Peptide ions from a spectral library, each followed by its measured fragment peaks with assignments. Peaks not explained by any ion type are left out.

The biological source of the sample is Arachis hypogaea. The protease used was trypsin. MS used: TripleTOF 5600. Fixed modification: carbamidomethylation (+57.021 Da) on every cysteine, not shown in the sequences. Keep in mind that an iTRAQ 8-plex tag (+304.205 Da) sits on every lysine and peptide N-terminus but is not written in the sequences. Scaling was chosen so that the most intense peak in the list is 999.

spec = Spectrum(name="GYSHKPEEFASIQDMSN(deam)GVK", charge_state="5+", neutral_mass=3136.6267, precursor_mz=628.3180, ms2=[
    (110.0704,198,"H immonium"),
    (136.0766,228,"Y immonium"),
    (305.2119,284,"cleaved tag"),
    (356.1465,164,"internal PEE"),
    (362.2277,173,"b(1)"),
    (451.3171,999,"y(1)"),
    (525.2946,131,"b(2)"),
    (550.3799,103,"y(2)"),
    (561.9649,97,"b(9)^3"),
    (594.3088,119,"b(3)-H2O"),
    (607.4032,211,"y(3)"),
    (612.3317,153,"b(3)"),
    (722.4306,196,"y(4)"),
    (733.3754,97,"b(14)^3"),
    (749.3759,95,"b(4)"),
    (809.4709,97,"y(5)"),
    (1181.6788,830,"b(5)"),
    (1536.8295,136,"b(8)"),
    (1823.9147,137,"b(11)-H2O")
])
Estimated confidence: confident, 99%